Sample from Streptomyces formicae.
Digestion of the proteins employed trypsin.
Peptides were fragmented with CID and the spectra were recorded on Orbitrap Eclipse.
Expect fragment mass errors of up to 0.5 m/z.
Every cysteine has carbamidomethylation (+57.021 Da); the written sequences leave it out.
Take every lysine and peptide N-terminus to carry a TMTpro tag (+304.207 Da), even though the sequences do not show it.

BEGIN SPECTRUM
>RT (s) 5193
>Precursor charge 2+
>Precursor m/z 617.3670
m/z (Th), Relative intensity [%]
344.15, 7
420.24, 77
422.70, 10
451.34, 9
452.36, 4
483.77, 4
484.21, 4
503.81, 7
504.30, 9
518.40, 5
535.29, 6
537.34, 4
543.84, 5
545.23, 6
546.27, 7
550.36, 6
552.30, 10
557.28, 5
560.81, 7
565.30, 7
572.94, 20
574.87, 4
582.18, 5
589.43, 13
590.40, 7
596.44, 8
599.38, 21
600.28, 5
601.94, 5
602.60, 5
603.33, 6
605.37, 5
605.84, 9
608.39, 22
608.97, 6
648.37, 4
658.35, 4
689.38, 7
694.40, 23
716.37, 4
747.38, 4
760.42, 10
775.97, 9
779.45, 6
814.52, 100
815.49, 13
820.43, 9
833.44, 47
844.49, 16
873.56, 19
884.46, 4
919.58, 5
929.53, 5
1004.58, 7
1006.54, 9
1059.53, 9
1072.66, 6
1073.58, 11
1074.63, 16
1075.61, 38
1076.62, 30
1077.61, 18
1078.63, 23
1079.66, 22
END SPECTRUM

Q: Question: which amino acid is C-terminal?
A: Arginine (R)

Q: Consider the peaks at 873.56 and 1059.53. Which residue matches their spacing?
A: The observed gap, 185.97, agrees with the residue mass of tryptophan (W), 186.08.

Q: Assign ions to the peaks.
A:
y(4): 545.23
y(7) +GLV: 814.52
b(1) +D: 420.24
b(4) +GLV: 689.38
b(5) +A: 760.42
b(6) +L: 873.56
b(7) +W: 1059.53
y(2)-NH3: 344.15
precursor-H2O²⁺: 608.39
y(7) isotope: 815.49

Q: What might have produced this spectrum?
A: DGLVALWR - 98%